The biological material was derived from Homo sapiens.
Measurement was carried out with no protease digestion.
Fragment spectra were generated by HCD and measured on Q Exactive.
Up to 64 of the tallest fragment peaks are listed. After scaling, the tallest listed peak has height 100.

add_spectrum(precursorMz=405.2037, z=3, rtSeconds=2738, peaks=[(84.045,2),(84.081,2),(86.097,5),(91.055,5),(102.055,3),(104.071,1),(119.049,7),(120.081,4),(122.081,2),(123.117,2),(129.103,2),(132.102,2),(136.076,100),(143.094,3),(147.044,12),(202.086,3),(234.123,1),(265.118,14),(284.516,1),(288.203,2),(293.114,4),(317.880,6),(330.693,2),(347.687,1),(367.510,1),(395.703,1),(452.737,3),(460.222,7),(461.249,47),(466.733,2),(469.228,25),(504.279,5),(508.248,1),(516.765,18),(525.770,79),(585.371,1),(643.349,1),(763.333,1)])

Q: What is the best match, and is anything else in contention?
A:
1. YENFRSERL - 0.99

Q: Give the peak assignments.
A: 84.045 (imm. E-H2O), 86.097 (imm. L/I), 102.055 (imm. E), 120.081 (imm. F), 132.102 (y1), 136.076 (imm. Y), 265.118 (a2), 288.203 (y2), 293.114 (b2), 330.693 (y5++), 452.737 (y7-NH3++), 461.249 (y7++), 504.279 (y4), 516.765 (y8-H2O++), 525.770 (y8++), 643.349 (y5-NH3)